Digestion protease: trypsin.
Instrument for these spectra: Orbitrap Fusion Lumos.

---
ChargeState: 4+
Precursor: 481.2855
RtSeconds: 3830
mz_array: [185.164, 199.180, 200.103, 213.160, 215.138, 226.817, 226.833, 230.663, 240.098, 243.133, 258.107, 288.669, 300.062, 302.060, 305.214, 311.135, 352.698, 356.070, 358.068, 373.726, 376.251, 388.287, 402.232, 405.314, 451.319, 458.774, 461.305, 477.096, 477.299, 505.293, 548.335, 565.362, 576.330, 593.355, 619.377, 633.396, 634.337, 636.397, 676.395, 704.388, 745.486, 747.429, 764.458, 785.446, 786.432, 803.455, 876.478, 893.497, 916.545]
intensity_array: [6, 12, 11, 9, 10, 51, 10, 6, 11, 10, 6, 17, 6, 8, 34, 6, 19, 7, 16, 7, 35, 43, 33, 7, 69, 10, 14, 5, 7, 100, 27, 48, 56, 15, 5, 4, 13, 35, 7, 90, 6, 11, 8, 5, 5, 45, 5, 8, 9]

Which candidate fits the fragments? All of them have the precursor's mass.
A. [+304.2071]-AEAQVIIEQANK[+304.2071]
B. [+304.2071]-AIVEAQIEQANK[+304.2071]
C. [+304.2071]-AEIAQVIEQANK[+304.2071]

Select A ([+304.2071]-AEAQVIIEQANK[+304.2071]). Count of matched b and y ions: 11 for A, 7 for B and 8 for C.

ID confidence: 0.99
What each peak is: [(185.16, "int(VI-CO)"), (200.10, "int(AQ)"), (213.16, "int(VI)"), (215.14, "int(IE-CO)"), (240.10, "int(EQ-H2O)"), (243.13, "int(IE)"), (258.11, "int(EQ)"), (305.21, "whole tag"), (376.25, "b1"), (451.32, "y1"), (477.30, "a2"), (505.29, "b2"), (548.34, "a3"), (565.36, "y2"), (576.33, "b3"), (619.38, "y3-NH3"), (636.40, "y3"), (676.40, "a4"), (704.39, "b4"), (747.43, "y4-NH3"), (764.46, "y4"), (785.45, "b5-H2O"), (786.43, "b5-NH3"), (803.46, "b5"), (876.48, "y5-NH3"), (893.50, "y5"), (916.55, "b6")]